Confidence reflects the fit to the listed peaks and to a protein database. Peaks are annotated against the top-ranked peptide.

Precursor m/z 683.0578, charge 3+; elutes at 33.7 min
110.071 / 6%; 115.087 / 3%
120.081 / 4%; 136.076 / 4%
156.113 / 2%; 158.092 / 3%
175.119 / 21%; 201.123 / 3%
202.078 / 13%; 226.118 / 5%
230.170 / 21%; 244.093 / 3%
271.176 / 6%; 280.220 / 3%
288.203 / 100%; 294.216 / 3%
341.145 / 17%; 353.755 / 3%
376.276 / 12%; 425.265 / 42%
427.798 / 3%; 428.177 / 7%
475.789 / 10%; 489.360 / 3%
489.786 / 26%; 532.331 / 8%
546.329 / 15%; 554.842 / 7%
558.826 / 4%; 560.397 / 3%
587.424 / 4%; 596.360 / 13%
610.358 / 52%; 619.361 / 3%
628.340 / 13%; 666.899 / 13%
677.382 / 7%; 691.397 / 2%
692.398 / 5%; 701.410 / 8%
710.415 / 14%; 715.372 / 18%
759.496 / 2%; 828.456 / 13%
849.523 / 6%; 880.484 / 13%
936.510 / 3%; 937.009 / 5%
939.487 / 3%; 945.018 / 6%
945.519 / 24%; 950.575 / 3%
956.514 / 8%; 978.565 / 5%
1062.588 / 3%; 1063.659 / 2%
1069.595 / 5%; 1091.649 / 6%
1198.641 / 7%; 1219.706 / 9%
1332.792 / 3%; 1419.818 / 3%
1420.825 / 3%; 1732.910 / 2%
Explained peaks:
- y1, 175.119
- y2, 288.203
- y5, 628.340
- y6, 715.372
- y7, 828.456
- y8, 956.514
- y9, 1069.595
- y10, 1198.641
- b1, 587.424
- b1++, 294.216
- b3, 849.523
- b3++, 425.265
- b4, 978.565
- b4++, 489.786
- b5, 1091.649
- b5++, 546.329
- b6, 1219.706
- b6++, 610.358
- b7, 1332.792
- b7++, 666.899
- b8, 1419.818
- b8++, 710.415
- b11++, 880.484
- y1-NH3, 158.092
- y2-NH3, 271.176
- y8-NH3, 939.487
- b8-H2O++, 701.410
- a4, 950.575
- a5, 1063.659
- p-NH3+++, 677.382
- internal-IS, 201.123
- internal-PQ, 226.118
- internal-QD, 244.093
- internal-PQD, 341.145
- internal-SPQD, 428.177
- immonium F, 120.081
- whole tag, 230.170
- b8 M+1, 1420.825
Candidate peptides:
1. (+229.16)-K(+229.16)FDELQISPQDIR (confidence 99%)
Mods: a TMT 6/10/11-plex tag on the N-terminus and a TMT 6/10/11-plex tag on K1
Backbone bonds with an ion: 9 of 12
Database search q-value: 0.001
Measured neutral mass: 2046.152 Da
Order not fixed by the main ion series: F2-D3, P9-D11

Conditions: Derived from Chryseobacterium sp. P567. Experimental condition: strain: WX1; material: cells; time: 24 h; medium: doxycycline degradation medium. Protease used: trypsin. These are HCD spectra acquired on Orbitrap Exploris 480.